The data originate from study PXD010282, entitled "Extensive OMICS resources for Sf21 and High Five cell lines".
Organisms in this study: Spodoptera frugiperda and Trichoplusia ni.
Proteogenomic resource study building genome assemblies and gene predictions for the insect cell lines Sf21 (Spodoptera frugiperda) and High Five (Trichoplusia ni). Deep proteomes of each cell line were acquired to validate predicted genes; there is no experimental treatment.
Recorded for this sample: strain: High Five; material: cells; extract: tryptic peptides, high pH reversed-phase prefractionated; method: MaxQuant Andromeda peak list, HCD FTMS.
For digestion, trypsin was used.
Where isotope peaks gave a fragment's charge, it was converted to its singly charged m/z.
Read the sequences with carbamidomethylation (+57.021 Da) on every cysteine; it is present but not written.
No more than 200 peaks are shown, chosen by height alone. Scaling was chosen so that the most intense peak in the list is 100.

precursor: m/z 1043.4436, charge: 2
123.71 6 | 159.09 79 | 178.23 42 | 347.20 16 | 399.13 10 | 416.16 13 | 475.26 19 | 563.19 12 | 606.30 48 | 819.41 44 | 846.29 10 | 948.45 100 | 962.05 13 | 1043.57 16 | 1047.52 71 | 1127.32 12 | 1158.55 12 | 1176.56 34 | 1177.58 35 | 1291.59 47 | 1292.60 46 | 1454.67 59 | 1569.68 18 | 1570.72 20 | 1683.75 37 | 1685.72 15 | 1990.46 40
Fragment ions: [(159.09, "immonium W"), (347.20, "y3"), (416.16, "internal WND"), (475.26, "y4"), (606.30, "y5"), (819.41, "y7"), (948.45, "y8"), (1047.52, "y9"), (1158.55, "y10-H2O"), (1176.56, "y10"), (1291.59, "y11"), (1454.67, "y12"), (1569.68, "y13"), (1683.75, "y14")]
Shortlist:
1. DTWNDYDEVENVMQTAR: 0.99
Mods: none; Calculated monoisotopic mass: 2084.8745 Da; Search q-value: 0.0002; Precursor neutral mass: 2084.873 Da; Order not fixed by the main ion series: D1-W3, N11-V12, T15-R17